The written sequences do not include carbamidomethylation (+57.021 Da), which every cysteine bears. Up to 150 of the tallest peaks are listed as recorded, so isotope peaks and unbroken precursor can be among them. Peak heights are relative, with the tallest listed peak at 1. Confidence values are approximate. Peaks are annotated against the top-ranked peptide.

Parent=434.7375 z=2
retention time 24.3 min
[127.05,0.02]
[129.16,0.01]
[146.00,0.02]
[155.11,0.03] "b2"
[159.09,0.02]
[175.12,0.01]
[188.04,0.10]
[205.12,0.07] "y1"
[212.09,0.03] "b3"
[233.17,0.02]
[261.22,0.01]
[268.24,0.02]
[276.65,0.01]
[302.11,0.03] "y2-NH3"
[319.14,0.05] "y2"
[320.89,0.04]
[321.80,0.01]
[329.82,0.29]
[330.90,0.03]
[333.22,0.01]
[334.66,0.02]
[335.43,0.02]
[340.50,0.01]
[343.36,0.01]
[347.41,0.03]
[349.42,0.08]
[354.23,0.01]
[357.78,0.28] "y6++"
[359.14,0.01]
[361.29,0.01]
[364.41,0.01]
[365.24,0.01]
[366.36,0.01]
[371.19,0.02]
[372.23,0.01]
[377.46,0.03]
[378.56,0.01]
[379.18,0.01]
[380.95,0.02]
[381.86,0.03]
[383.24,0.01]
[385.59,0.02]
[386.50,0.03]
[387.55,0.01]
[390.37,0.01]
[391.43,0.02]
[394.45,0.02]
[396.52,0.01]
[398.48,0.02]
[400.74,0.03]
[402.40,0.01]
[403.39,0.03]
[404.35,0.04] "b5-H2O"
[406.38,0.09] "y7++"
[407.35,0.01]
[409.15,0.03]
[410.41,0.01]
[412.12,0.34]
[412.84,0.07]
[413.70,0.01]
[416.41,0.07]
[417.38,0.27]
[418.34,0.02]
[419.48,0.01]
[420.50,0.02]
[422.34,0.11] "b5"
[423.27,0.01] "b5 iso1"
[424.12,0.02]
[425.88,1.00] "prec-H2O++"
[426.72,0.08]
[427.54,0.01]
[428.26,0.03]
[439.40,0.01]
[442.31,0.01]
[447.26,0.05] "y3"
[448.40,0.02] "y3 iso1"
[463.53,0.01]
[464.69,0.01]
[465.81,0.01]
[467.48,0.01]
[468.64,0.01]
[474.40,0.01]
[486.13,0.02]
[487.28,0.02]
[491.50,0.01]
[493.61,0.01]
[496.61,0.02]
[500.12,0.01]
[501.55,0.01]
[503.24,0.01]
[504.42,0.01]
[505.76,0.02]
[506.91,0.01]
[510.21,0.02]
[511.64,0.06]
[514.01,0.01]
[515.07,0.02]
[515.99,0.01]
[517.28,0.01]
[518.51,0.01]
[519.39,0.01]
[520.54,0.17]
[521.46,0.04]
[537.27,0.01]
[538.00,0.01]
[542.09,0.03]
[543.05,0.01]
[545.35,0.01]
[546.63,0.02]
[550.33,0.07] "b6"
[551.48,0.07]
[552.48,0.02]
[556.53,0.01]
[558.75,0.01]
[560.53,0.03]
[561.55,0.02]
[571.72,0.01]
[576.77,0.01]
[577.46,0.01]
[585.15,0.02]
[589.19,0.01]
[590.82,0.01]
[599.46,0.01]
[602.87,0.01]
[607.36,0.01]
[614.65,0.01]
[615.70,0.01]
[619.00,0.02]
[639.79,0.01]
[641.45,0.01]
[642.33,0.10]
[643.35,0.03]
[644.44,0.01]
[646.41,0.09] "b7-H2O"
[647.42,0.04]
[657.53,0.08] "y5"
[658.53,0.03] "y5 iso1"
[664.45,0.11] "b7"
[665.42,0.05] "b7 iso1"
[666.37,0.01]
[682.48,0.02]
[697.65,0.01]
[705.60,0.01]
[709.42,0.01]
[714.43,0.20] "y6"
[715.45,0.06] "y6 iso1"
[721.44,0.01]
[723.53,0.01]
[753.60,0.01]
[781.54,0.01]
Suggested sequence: GPGPLKNW [confident, 99%]
Formula: C41H61N11O10
Monoisotopic mass: 867.4603 Da
Bonds covered: 6 of 7
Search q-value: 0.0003
Protein's organism: Bacillus subtilis
Observed mass: 867.460 Da
Cleavage: one end was not made by the enzyme
Order not fixed by the main ion series: P4-L5

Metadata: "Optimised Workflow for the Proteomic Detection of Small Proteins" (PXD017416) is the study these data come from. The sample under study is from Bacillus subtilis subsp. subtilis str. 168. The sample: strain: 168 trp+; material: cells (intracellular proteins); extract: Arg-C digest; method: LTQ Orbitrap Elite, CID. Dissociation method: CID. Expect fragment mass errors of up to 0.5 m/z.